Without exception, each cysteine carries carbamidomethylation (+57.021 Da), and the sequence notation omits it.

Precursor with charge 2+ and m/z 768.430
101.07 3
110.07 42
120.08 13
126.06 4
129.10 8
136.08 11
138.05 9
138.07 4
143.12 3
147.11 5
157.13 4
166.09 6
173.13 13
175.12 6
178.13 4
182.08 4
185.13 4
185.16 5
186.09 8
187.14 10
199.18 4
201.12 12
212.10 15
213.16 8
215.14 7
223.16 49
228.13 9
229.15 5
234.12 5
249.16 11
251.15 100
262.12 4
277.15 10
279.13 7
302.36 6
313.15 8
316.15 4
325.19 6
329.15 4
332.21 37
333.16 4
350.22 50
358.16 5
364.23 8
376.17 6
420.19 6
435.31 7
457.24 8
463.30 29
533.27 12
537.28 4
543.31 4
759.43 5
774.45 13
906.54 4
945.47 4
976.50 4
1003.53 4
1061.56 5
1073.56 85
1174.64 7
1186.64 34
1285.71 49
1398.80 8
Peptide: HLVLPSDSLQSIAR - confident, 99%
Theoretical neutral mass: 1534.8467 Da
Bond coverage: 7 of 13
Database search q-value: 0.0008
Residues whose order the peaks leave open: S6-D7, S8-A13
Peak annotations: immonium Q = 101.07 | immonium H = 110.07 | int. IA-CO = 157.13 | int. SL-CO = 173.13 | y1 = 175.12 | int. IA = 185.13 | int. LV-CO = 185.16 | int. SL = 201.12 | int. LV = 213.16 | a2 = 223.16 | b2 = 251.15 | int. DSL = 316.15 | b3-H2O = 332.21 | b3 = 350.22 | a4 = 435.31 | b4 = 463.30 | y10²⁺ = 537.28 | parent-H2O²⁺ = 759.43 | y7 = 774.45 | y9 = 976.50 | y10 = 1073.56 | y11 = 1186.64 | y12 = 1285.71 | y13 = 1398.80

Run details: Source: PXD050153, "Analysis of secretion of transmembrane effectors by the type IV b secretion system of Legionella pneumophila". Organism of origin: Legionella pneumophila. Digest: trypsin. Fragmentation: HCD; instrument: Q Exactive.